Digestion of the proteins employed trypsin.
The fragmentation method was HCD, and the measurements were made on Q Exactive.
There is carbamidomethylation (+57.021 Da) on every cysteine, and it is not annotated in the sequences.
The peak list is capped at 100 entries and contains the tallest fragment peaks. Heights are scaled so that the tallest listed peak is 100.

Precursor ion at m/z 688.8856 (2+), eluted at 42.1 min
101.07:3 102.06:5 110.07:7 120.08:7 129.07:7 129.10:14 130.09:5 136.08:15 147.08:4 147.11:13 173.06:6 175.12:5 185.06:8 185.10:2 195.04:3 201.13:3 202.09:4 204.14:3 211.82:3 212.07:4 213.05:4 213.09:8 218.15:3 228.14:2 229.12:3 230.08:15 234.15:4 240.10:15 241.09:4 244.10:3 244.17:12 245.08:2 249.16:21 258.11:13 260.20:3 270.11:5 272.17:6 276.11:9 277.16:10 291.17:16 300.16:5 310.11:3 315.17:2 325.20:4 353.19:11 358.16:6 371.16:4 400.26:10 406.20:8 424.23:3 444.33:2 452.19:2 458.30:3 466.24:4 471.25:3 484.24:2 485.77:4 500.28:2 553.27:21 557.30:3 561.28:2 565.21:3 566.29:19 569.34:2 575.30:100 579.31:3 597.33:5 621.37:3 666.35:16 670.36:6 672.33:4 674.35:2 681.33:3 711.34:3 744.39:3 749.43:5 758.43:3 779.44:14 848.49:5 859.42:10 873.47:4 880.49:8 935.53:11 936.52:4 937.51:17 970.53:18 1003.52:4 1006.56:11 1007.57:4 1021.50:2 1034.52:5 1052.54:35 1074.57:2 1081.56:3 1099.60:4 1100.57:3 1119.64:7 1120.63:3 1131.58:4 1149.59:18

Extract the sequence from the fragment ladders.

Precursor m/z = 688.8856, charge = 2+, neutral mass = 1375.757 Da.

y ladder, read from the C-terminal end, beginning with water plus a proton (19.018):
y1 147.11: +128.09 = K
y2 244.17: +97.06 = P
y4 458.30: +214.13 = maybe L/I + T; order not shown
y5 621.37: +163.07 = Y
y6 749.43: +128.06 = Q
y7 848.49: +99.06 = V
y8 935.53: +87.04 = S
y9 1006.56: +71.03 = A
y10 1119.64: +113.08 = L/I
Remainder from the last y ion to MH+: 257.12 = maybe A + W, or E + K; order not shown

Together the steps give {257.12}LASVQY{214.13}PK, with each open stretch written as its mass. Read L as L or I.

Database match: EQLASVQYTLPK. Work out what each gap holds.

Gap 257.12 -> EQ (257.101)
Gap 214.13 -> TL (214.132)
Peptide mass: 1375.735 Da (calculated).

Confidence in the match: 99%
Peak identities: y1 = 147.11; y2 = 244.17; y4 = 458.30; y5 = 621.37; y6 = 749.43; y7 = 848.49; y8 = 935.53; y9 = 1006.56; y10 = 1119.64; b2 = 258.11; y1-H2O = 129.10; y1-NH3 = 130.09; b2-H2O = 240.10; b3-H2O = 353.19; b4-H2O = 424.23; a1 = 102.06; imm Q = 101.07; imm Y = 136.08